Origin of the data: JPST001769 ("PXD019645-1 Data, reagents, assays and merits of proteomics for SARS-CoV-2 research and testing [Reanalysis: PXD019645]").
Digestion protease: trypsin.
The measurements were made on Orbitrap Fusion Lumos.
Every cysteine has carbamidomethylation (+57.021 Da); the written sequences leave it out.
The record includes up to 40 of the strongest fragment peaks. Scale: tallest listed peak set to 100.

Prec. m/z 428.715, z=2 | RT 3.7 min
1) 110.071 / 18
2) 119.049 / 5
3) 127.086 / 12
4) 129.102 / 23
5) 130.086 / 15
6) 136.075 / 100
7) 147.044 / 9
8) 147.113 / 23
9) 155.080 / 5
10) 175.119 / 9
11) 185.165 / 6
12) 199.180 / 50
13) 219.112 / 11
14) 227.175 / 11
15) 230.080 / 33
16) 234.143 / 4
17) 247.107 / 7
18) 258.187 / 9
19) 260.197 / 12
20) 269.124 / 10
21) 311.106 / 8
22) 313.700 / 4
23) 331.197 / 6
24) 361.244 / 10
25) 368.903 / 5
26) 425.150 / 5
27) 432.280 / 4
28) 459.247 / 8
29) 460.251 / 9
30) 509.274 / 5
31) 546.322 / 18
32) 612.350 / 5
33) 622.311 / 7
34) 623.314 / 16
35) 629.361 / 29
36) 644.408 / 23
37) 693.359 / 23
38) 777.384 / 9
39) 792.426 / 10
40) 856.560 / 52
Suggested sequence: YM(+15.99)NATLK (very strong)
Backbone bonds with an ion: 6 of 6; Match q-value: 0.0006; Neutral mass: 855.415 Da; Order not shown by the fragments: none
Fragment annotation:
1) 110.071 / 18 none
2) 119.049 / 5 none
3) 127.086 / 12 none
4) 129.102 / 23 y(1)-H2O
5) 130.086 / 15 y(1)-NH3
6) 136.075 / 100 Y immonium
7) 147.044 / 9 none
8) 147.113 / 23 y(1)
9) 155.080 / 5 none
10) 175.119 / 9 none
11) 185.165 / 6 none
12) 199.180 / 50 none
13) 219.112 / 11 none
14) 227.175 / 11 none
15) 230.080 / 33 none
16) 234.143 / 4 none
17) 247.107 / 7 b(2)-CH4SO
18) 258.187 / 9 none
19) 260.197 / 12 y(2)
20) 269.124 / 10 none
21) 311.106 / 8 b(2)
22) 313.700 / 4 none
23) 331.197 / 6 none
24) 361.244 / 10 y(3)
25) 368.903 / 5 none
26) 425.150 / 5 b(3)
27) 432.280 / 4 y(4)
28) 459.247 / 8 none
29) 460.251 / 9 none
30) 509.274 / 5 none
31) 546.322 / 18 y(5)
32) 612.350 / 5 none
33) 622.311 / 7 none
34) 623.314 / 16 none
35) 629.361 / 29 y(6)-CH4SO
36) 644.408 / 23 none
37) 693.359 / 23 y(6)
38) 777.384 / 9 none
39) 792.426 / 10 none
40) 856.560 / 52 none